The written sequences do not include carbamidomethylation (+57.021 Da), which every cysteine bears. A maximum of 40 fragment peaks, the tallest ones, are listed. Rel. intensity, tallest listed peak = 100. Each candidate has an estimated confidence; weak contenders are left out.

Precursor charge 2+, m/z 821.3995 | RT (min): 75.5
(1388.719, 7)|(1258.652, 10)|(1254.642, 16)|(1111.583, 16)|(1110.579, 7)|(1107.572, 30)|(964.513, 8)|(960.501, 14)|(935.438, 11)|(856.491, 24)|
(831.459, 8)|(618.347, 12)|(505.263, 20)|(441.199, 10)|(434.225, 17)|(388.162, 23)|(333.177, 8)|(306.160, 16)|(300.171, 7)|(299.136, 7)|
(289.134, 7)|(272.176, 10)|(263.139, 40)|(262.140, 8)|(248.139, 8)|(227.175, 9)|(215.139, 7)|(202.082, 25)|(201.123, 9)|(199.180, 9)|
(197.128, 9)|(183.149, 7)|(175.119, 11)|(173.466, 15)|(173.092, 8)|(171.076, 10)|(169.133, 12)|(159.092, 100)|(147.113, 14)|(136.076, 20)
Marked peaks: 147.113 y1+; 262.140 y2+; 333.177 y3+; 434.225 y4+; 505.263 y5+; 618.347 y6+; 831.459 y8+; 960.501 y9+; 1107.572 y10+; 1254.642 y11+; 202.082 b2+; 388.162 b3+; 173.092 internal AT; 159.092 immonium W
First choice: SNWFFENVIATADK, probability 99%
Calculated monoisotopic mass: 1640.7835 Da | Backbone bonds with an ion: 11 of 13 | Neutral mass: 1640.784 Da | Residues the ladder does not order: S1-N2, N7-V8

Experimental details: The proteins underwent trypsin digestion. Acquired on Orbitrap Fusion with HCD.